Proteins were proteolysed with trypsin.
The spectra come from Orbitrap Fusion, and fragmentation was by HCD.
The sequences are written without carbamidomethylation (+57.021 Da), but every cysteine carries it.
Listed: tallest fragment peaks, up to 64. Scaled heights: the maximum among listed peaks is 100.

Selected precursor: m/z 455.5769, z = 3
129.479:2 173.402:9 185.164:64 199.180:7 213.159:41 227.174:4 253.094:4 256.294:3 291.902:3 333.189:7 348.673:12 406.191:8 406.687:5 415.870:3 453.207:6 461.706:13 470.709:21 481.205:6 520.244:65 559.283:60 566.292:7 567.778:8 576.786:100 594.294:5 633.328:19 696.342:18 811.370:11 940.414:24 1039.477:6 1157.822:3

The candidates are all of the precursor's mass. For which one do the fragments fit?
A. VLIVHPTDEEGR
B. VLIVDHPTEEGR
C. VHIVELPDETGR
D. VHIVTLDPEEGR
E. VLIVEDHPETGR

Candidate E, VLIVEDHPETGR.

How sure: firm, 99%
What each peak is: y3 333.189, y5 559.283, y6 696.342, y6++ 348.673, y7 811.370, y7++ 406.191, y8 940.414, y8++ 470.709, y9 1039.477, y9++ 520.244, y10++ 576.786, y11++ 633.328, b2 213.159, y8-H2O++ 461.706, y10-H2O++ 567.778, a2 185.164, int(LI-CO) 199.180, int(LI) 227.174, int(DH) 253.094, int(VEDH) 481.205